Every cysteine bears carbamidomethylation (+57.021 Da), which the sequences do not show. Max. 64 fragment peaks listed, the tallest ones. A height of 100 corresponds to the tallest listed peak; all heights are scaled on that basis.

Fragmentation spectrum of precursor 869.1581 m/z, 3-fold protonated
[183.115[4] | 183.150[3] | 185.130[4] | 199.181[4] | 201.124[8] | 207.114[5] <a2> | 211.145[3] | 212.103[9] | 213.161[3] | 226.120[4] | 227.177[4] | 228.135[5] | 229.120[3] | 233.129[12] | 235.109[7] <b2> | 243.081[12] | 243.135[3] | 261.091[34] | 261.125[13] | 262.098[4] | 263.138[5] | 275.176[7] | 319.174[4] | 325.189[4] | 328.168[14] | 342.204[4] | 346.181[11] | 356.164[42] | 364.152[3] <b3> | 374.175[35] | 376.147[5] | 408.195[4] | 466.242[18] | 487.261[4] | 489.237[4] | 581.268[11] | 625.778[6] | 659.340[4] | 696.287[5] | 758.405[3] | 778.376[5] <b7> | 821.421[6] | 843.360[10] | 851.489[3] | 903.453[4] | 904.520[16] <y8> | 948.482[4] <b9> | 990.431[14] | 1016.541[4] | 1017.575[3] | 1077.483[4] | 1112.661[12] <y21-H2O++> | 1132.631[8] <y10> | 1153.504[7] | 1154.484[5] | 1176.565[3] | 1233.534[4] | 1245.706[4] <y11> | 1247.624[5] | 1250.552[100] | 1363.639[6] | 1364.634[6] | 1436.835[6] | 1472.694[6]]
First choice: YAEPFAVGLVTVLIDIPYDIVAVK
Chance of being right: 90%
Molecular formula: C126H197N25O34
Mass error: +2.7 ppm
Explained intensity: 11%

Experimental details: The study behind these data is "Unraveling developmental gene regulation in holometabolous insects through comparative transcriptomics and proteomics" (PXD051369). Biological source: Bombyx mori. Cleavage enzyme: trypsin. Peptides were fragmented with HCD and the spectra were recorded on Orbitrap Exploris 480.